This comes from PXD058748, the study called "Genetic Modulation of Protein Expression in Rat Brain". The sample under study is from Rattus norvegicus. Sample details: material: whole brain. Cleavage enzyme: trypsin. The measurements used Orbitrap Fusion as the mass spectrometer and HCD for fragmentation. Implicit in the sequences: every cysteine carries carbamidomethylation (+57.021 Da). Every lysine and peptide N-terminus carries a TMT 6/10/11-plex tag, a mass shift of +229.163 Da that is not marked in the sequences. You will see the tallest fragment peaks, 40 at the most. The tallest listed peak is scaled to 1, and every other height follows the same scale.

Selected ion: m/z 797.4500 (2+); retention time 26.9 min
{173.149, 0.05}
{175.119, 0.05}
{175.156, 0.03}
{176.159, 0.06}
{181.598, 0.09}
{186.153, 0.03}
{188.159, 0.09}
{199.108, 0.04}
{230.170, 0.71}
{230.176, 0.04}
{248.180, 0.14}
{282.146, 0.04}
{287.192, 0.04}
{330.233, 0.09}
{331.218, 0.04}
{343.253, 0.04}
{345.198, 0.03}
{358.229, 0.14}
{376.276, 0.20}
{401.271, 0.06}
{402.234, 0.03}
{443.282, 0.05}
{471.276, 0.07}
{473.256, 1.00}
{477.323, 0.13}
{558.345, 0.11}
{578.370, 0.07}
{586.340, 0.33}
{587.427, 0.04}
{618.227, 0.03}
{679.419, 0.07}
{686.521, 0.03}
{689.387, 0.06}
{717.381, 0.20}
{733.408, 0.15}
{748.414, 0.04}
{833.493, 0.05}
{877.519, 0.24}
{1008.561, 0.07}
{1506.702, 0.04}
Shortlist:
1. QDIMPTTTTK (prob. 99%)
Calculated monoisotopic mass: 1592.8849 Da; Backbone bonds with an ion: 8 of 9; From protein: Stonin-2 (Ston2, D4AB66); Organism: Rattus norvegicus; Precursor neutral mass: 1592.885 Da; Residues whose order the peaks leave open: P5-T6
Fragment annotation:
199.11: int. PT
230.17: whole tag
330.23: a1
358.23: b1
376.28: y1
473.26: b2
477.32: y2
558.35: a3
578.37: y3
586.34: b3
679.42: y4
689.39: a4
717.38: b4
877.52: y6
1008.56: y7